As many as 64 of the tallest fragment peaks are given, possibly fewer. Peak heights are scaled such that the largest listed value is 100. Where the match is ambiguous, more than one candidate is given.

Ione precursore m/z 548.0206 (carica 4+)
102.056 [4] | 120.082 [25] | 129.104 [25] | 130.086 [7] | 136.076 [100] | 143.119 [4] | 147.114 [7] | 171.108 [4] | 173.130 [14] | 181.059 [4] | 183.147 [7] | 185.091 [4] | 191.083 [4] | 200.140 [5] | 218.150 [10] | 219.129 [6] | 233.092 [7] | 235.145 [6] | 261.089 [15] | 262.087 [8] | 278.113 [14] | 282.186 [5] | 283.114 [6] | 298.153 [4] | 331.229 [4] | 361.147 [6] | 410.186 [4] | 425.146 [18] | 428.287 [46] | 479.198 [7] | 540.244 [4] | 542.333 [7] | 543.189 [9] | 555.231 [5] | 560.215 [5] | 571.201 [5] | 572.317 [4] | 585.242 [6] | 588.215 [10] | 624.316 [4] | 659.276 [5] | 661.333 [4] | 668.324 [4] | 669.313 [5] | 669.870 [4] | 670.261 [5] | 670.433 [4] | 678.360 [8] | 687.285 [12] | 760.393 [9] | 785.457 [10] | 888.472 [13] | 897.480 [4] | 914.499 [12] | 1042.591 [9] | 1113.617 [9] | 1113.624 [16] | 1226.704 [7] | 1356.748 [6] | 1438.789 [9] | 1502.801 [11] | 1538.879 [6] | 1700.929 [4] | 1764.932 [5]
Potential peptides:
1. YNM[Oxidation]YVM[Oxidation]EIAKEDKNPLAK (0.99)
Modifications: oxidation on M3 and oxidation on M6; Molecular formula: C96H153N23O31S2; Error: -0.5 ppm; Matched intensity: 63%; Bond coverage: 15 of 17; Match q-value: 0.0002; Protein's organism: Cucumis melo; Observed mass: 2188.053 Da
Marked peaks:
E immonium: 102.056
y1-H2O: 129.104
y1-NH3: 130.086
Y immonium: 136.076
y1: 147.114
y2-H2O: 200.140
y2: 218.150
b2-NH3: 261.089
int NM[Oxidation]: 262.087
b2: 278.113
y3: 331.229
b3: 425.146
y4: 428.287
y5: 542.333
b4: 588.215
y12-NH3++: 669.870
b5-NH3: 670.261
y6: 670.433
b5: 687.285
y7: 785.457
y8-NH3: 897.480
y8: 914.499
y9: 1042.591
y10: 1113.624
y11: 1226.704
y13-CH4SO: 1438.789
y13: 1502.801
y15-CH4SO: 1700.929
y15: 1764.932

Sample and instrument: Origin (species): Cucumis melo var. momordica. The study characterises the proteome of extracellular vesicles isolated from melon phloem sap and asks how it changes in response to aphid infestation. Vesicle samples from aphid-infested and non-infested plants were analysed; each run holds two pooled samples, with two runs per condition. Sample details: material: phloem sap extracellular vesicles. The proteins had been digested by trypsin. The instrument was TripleTOF 5600.